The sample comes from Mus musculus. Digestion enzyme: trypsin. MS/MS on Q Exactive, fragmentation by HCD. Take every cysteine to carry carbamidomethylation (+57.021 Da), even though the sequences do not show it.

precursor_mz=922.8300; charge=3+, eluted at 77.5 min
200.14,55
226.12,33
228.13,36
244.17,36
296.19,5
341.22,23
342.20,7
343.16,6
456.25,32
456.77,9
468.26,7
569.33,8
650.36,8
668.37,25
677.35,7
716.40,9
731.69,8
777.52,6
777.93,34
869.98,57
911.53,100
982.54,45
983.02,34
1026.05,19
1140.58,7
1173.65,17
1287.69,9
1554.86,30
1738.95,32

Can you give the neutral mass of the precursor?
From (m/z − 1.00728) × 3 we get 2765.468 Da.

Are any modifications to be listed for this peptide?
Yes. What should be reported: a diglycine remnant of ubiquitin on K20.

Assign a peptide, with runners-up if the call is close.
NLLDLFSPQPSPGLNYVPQK[+114.0429]SIPK [secure, 99%]

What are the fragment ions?
ion	m/z
a2	200.14
int(PQ)	226.12
b2	228.13
y2	244.17
b3	341.22
int(LLD)	342.20
b4	456.25
int(PQK[+114.0429])	468.26
b5	569.33
int(PQK[+114.0429]SI)	668.37
b6	716.40
y13^2+	777.93
y15^2+	869.98
y7	911.53
y17^2+	982.54
y18^2+	1026.05
y9	1173.65
y13	1554.86
y15	1738.95